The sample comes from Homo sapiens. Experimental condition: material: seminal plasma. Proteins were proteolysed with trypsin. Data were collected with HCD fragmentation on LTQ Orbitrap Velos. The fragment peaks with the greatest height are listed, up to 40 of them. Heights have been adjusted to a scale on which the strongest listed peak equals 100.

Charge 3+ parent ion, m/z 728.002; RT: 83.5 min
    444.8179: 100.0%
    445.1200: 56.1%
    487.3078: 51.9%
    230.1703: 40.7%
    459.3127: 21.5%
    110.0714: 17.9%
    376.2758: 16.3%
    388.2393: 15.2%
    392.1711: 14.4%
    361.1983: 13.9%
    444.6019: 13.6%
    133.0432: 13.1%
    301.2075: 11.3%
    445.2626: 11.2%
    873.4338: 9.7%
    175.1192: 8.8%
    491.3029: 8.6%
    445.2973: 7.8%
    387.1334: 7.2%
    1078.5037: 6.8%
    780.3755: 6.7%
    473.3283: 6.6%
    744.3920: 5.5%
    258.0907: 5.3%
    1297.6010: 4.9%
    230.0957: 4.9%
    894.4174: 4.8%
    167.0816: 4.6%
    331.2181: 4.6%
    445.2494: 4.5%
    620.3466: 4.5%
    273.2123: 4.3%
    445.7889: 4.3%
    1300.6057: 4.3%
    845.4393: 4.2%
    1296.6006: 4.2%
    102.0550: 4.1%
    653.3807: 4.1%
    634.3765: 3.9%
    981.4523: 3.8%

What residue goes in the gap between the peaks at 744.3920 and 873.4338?
They sit 129.0418 apart, and that matches glutamate (E) (residue mass 129.0426).

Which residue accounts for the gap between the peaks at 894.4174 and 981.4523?
The residue matching the gap of 87.0349 is serine (S), residue mass 87.0320.

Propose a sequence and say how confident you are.
[+229.1629]-TGVPC[+57.0215]EAC[+57.0215]PSNC[+57.0215]EDK[+229.1629], probability 99%

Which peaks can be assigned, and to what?
- immonium E, 102.0550
- immonium C(cam), 133.0432
- cleaved tag, 230.1703
- b1+, 331.2181
- y1+, 376.2758
- int. PC[+57.0215]E, 387.1334
- b2+, 388.2393
- a3+, 459.3127
- b3+, 487.3078
- y2+, 491.3029
- y3+, 620.3466
- b5+, 744.3920
- y4+, 780.3755
- a6+, 845.4393
- b6+, 873.4338
- y5+, 894.4174
- y6+, 981.4523
- y7+, 1078.5037

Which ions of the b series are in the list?
b1, b2, b3, b5 and b6.

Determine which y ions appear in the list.
y1, y2, y3, y4, y5, y6 and y7.